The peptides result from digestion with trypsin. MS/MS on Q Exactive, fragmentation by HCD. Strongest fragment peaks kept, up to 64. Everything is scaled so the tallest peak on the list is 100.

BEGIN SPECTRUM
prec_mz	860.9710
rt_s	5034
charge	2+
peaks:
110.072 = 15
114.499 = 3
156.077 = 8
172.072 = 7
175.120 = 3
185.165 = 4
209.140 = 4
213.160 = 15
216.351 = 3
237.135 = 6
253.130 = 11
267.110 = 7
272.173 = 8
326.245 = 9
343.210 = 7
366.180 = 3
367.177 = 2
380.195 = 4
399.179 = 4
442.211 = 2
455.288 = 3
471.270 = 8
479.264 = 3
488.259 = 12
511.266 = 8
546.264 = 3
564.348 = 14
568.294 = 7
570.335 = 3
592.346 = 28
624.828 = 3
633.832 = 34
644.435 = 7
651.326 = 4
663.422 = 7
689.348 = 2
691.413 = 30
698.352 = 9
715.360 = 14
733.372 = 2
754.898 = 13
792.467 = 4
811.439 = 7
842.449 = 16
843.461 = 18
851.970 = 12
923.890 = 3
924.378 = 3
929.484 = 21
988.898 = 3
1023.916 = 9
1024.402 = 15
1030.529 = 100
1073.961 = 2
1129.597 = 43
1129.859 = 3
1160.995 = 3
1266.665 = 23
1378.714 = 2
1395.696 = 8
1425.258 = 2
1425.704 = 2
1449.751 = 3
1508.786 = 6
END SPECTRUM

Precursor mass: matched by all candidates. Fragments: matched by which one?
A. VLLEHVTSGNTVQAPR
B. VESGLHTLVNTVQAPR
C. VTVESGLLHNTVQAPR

A = VLLEHVTSGNTVQAPR. The b and y ion matches total 22 for A, 8 for B and 8 for C.

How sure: near certain
Annotated peaks:
Imm-H	110.07
internal GN	172.07
y1	175.12
a2	185.17
internal HV-CO	209.14
b2	213.16
internal HV	237.14
internal EH	267.11
y2	272.17
b3	326.25
y3	343.21
internal EHV	366.18
internal LEH	380.20
b4	455.29
y4	471.27
internal LEHV	479.26
a5	564.35
y5	570.34
b5	592.35
y12-H2O++	624.83
y12++	633.83
a6	663.42
y13-H2O++	689.35
b6	691.41
y13++	698.35
y14++	754.90
b7	792.47
y15++	811.44
y8	842.45
precursor-H2O++	851.97
y9	929.48
y10	1030.53
y11	1129.60
y12	1266.67
y13	1395.70
y14	1508.79